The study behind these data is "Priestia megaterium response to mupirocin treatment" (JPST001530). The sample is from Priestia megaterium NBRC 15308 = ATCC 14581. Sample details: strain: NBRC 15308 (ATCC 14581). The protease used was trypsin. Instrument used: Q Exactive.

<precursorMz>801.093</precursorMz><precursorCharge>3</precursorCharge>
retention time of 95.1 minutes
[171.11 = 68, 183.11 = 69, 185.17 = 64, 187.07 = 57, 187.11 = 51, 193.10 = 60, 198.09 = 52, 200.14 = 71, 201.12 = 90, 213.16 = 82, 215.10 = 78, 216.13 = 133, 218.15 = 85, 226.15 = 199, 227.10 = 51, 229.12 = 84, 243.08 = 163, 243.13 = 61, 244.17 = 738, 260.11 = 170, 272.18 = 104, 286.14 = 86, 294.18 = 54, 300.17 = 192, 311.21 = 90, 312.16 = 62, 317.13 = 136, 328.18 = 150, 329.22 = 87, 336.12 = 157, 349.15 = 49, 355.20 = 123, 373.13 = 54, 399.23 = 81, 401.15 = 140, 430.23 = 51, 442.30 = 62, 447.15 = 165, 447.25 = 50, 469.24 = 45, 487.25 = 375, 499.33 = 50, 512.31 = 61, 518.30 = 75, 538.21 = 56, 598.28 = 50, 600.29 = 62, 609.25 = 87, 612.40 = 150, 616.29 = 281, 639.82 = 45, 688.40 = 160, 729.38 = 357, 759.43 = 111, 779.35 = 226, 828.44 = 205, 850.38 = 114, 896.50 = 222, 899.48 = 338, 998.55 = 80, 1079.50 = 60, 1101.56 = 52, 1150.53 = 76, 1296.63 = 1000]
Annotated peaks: y2 at 244.17, y3++ at 187.11, y4 at 430.23, y5 at 487.25, y6 at 616.29, y7 at 729.38, y8 at 828.44, y9 at 899.48, y10 at 998.55, y11 at 1101.56, b2 at 216.13, b3 at 329.22, b4 at 442.30, b5 at 499.33, b6 at 612.40, y2-H2O at 226.15, y3-H2O at 355.20, y5-H2O at 469.24, y6-H2O at 598.28, b3-H2O at 311.21, internal GID at 286.14, internal EGGE at 373.13, internal IGID at 399.23
Proposed sequence: SKIIGIDLGTTNSCVAVLEGGEPK [99%]
Elemental formula: C103H177N27O36S
Monoisotopic mass: 2400.2570 Da
Matched intensity: 43%
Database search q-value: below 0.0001
Precursor neutral mass: 2400.257 Da
Residues whose order the peaks leave open: S1-K2, D7-S13, P23-K24
Further peaks fit a co-eluting peptide: MQGYDVLWLPGMDHAGIATQAK/3 at m/z 801.39, with y2 at 218.15, b2 at 260.11, b3 at 317.13, y4 at 447.25, y5 at 518.30, y7 at 688.40, y8 at 759.43, y9 at 896.50, y13 at 1296.63